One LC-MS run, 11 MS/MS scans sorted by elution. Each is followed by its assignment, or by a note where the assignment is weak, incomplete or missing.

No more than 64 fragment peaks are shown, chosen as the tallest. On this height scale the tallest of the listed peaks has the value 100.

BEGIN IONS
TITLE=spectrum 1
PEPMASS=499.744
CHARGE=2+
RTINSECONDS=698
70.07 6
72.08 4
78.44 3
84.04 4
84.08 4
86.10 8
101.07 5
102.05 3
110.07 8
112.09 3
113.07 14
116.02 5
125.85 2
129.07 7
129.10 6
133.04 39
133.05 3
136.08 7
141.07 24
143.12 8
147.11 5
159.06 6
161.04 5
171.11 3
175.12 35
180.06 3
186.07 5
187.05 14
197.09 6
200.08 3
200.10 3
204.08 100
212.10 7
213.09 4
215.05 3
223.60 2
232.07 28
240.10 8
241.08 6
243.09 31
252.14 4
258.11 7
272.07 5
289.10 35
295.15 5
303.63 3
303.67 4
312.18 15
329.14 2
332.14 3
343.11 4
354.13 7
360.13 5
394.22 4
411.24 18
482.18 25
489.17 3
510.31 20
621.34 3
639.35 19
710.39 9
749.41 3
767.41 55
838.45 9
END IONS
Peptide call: C[Carbamidomethyl]AGAEVVHR, firm
Molecular formula: C40H67N15O13S | Calculated monoisotopic mass: 997.4763 Da | Intensity explained: 65% | Bonds covered: 8 of 8 | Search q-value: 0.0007
Fragment matches: a2 204.08, y7 767.41, a1 133.04, b3 289.10, y1 175.12, b2 232.07, y4 510.31, y5 639.35, y3 411.24, y2 312.18, y6 710.39, y8 838.45, immonium H 110.07, internal-GAE-H2O 240.10, internal-AG 129.07, internal-GAE 258.11, internal-AG-CO 101.07, b4 360.13, y2-NH3 295.15, immonium V 72.08, immonium E-H2O 84.04, y3-NH3 394.22, y7-H2O 749.41, immonium R-NH3 112.09, y5-H2O 621.34, immonium E 102.05, internal-AGA 200.10, b5 489.17, internal-AGAE 329.14

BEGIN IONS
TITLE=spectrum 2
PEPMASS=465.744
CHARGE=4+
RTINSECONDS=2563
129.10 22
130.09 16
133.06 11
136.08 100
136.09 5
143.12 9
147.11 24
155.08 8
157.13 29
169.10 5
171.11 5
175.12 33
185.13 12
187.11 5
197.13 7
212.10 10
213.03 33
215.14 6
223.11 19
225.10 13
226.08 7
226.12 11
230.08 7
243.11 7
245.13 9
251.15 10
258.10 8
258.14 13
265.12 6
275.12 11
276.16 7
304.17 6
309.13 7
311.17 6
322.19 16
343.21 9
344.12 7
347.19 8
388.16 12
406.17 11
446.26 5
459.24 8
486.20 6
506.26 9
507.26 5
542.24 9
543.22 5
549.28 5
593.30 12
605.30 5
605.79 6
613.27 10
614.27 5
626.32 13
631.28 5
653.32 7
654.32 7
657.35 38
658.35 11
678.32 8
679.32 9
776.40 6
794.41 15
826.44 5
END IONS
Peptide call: KKPELQC[Carbamidomethyl]ETENELIK via the M+1 peak, tentative
Fragment matches: y1 147.11, b2++ 129.10, y1-NH3 130.09, b11++ 679.32, b8++ 507.26

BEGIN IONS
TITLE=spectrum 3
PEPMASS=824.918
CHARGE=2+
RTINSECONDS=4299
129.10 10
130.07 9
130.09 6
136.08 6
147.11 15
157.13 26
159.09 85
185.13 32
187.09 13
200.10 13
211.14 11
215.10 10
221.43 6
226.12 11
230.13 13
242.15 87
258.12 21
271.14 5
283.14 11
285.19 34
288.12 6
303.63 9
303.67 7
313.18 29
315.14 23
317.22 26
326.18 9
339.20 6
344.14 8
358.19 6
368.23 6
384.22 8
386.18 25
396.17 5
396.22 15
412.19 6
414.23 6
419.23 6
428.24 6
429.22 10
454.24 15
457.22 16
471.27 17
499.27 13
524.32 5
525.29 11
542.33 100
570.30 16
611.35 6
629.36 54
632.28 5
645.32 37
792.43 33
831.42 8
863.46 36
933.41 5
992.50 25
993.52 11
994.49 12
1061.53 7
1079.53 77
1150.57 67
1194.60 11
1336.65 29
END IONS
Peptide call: LAGAWASEAYSPQGLK, firm
Molecular formula: C75H113N19O23 | Calculated monoisotopic mass: 1647.8257 Da | Intensity explained: 77% | Bonds covered: 12 of 15 | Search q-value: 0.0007
Fragment matches: y5 542.33, b3 242.15, immonium W 159.09, y10 1079.53, y11 1150.57, y6 629.36, y8 863.46, a4 285.19, y7 792.43, b2 185.13, y12 1336.65, b4 313.18, y3 317.22, a2 157.13, internal-AGAW 386.18, y9 992.50, internal-GAW 315.14, internal-AW 258.12, a5 471.27, b6 570.30, y1 147.11, internal-PQGL 396.22, b5 499.27, internal-AW-CO 230.13, internal-AGA 200.10, internal-PQ 226.12, internal-PQG 283.14, y1-H2O 129.10, y10-H2O 1061.53, internal-ASE 288.12, y6-H2O 611.35, immonium Y 136.08, y1-NH3 130.09

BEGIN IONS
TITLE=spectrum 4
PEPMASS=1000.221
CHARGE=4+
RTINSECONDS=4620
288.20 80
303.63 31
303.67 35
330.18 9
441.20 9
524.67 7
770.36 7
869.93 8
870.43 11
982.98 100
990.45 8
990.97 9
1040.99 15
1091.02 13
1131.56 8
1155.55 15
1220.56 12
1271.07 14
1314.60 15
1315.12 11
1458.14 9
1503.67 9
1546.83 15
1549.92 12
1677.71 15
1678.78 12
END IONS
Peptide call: not identified

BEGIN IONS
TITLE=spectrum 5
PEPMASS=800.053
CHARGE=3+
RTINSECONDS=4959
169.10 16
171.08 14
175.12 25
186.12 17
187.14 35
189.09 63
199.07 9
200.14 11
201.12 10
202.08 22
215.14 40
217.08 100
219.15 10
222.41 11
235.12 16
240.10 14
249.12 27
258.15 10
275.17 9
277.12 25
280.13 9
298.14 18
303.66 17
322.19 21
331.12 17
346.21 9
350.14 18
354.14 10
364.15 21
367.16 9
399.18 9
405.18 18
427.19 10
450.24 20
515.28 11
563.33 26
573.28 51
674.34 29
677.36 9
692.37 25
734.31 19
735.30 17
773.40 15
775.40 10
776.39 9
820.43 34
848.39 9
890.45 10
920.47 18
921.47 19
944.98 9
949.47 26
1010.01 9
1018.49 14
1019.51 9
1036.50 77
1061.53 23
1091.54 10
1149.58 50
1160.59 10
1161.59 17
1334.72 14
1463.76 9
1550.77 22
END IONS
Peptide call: SEFEQNLSEK[Carbamidomethyl]LSEQELQFR, good
Molecular formula: C103H160N28O38 | Calculated monoisotopic mass: 2397.1448 Da | Intensity explained: 53% | Bonds covered: 15 of 18 | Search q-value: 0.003
Fragment matches: b2 217.08, y8 1036.50, a2 189.09, y9 1149.58, y6 820.43, internal-EF-CO 249.12, y4 563.33, y7 949.47, internal-EF 277.12, y5 692.37, y1 175.12, y12 1550.77, b3 364.15, y2 322.19, y3 450.24, internal-FEQ 405.18, b6 735.30, y8-H2O 1018.49, y10 1334.72, internal-LSEK[Carbamidomethyl] 515.28, y17++ 1091.54, internal-LS 201.12, y15-NH3++ 944.98, b2-H2O 199.07, y11 1463.76, b7 848.39

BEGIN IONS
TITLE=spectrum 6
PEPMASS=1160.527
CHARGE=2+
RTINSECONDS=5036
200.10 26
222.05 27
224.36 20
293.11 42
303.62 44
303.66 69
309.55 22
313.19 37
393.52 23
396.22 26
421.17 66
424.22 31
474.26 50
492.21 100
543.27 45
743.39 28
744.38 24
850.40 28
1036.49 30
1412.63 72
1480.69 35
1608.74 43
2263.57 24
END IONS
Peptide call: not identified

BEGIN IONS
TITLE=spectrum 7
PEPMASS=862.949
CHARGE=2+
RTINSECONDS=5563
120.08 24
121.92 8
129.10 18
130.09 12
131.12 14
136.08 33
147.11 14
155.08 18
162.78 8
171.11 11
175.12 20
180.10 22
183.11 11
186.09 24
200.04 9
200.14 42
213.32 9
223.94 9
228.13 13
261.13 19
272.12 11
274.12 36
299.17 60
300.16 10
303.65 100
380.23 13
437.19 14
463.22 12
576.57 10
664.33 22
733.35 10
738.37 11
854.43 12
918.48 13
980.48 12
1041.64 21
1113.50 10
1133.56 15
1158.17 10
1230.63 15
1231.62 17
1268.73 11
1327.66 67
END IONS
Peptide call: QGIVPPGLTENELW[Oxidation]R, fair
Fragment matches: y11 1327.66, b3 299.17, b2 186.09, y11++ 664.33, y1 175.12, y10 1230.63, y9 1133.56, b4-H2O 380.23, precursor-NH3++ 854.43, y5 733.35

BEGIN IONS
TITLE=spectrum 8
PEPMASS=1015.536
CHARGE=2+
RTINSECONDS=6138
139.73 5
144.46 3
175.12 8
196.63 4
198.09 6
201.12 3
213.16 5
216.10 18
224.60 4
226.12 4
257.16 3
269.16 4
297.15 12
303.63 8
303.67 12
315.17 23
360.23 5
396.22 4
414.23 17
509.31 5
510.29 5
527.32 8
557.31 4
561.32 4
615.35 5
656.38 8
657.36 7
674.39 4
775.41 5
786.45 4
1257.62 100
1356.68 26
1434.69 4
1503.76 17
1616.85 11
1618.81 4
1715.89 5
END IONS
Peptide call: NTVVLFVPQQEAW[Oxidation]VVER, fair
Fragment matches: y10 1257.62, y11 1356.68, b3 315.17, b2 216.10, b4 414.23, y12 1503.76, b3-H2O 297.15, y13 1616.85, y1 175.12, b5 527.32, b6-H2O 656.38, b6-NH3 657.36, b2-H2O 198.09, y6 775.41, internal-VLF 360.23, b5-NH3 510.29, b5-H2O 509.31, internal-VL 213.16, y14 1715.89, b6 674.39, internal-PQ 226.12, internal-TV 201.12

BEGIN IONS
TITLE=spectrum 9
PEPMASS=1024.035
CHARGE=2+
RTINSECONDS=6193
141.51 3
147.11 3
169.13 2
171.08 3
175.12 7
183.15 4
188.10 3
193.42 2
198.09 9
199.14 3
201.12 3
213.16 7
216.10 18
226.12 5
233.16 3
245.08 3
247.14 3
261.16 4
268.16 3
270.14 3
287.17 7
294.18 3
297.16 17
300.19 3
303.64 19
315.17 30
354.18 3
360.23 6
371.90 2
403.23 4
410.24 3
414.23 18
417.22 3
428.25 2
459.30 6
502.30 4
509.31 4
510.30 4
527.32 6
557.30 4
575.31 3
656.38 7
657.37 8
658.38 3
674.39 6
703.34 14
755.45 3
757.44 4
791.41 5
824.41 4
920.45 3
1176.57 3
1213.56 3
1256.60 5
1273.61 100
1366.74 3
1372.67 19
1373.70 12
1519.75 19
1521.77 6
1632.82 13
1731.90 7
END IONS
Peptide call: VSQVIMEKSTMLYNKFK via the M+1 peak, fair
Fragment matches: b3 315.17, y12 1519.75, b4 414.23, b3-H2O 297.16, y13 1632.82, a3 287.17, y14 1731.90, b5 527.32, b5-NH3 510.30, b5-H2O 509.31, y2 294.18, y1 147.11, internal-SQVI 428.25

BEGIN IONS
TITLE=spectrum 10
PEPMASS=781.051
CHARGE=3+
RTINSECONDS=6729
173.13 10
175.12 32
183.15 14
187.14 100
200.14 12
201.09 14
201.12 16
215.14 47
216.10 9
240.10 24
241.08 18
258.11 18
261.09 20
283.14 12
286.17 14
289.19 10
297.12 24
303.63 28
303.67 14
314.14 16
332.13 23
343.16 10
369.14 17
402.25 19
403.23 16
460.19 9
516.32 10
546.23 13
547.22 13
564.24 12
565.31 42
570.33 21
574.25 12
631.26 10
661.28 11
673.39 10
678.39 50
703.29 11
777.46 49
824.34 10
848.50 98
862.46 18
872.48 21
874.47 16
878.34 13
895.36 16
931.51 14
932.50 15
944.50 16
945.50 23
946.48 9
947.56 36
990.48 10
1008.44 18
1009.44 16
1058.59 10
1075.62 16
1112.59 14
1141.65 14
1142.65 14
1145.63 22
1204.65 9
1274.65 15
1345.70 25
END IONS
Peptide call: QGQYSPM[Dioxidation]AIEEQVAVIYAGVR, good
Molecular formula: C102H161N27O34S | Calculated monoisotopic mass: 2340.1420 Da | Intensity explained: 42% | Bonds covered: 14 of 20 | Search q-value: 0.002
Fragment matches: y8 848.50, y6 678.39, y7 777.46, y5 565.31, y9 947.56, y1 175.12, b3-NH3 297.12, internal-PM[Dioxidation]A 332.13, y4 402.25, b9 1008.44, b3 314.14, b8 895.36, y10 1075.62, b5-H2O 546.23, b5-NH3 547.22, b8-NH3 878.34, internal-PM[Dioxidation]AIE 574.25, b5 564.24, b7 824.34, y10-NH3 1058.59, y11 1204.65, b4-NH3 460.19

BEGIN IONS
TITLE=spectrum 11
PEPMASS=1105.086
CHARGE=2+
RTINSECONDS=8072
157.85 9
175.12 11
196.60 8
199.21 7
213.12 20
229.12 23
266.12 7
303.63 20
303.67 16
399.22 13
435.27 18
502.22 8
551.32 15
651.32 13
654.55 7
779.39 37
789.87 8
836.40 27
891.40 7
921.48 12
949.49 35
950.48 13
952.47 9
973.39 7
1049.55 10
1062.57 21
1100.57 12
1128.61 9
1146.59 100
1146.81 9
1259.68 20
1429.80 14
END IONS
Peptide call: not identified

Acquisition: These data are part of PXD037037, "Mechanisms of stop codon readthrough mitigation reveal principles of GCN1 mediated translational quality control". Organisms in this study: Caenorhabditis elegans and Homo sapiens. The study examines how metazoan cells clear proteins made by stop codon readthrough into the 3′UTR, involving the BAG6 chaperone complex and the ribosome collision sensor GCN1. Proteomics covers affinity pull-downs (GFP-Trap interactome and mRNA pull-down of a YFP reporter) from C. elegans and samples from human HEK293 cells. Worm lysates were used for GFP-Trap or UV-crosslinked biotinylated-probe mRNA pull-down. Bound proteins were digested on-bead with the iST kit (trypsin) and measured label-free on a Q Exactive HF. Enzyme used for proteolysis: trypsin. Fragmentation was carried out by HCD, with Q Exactive HF as the instrument.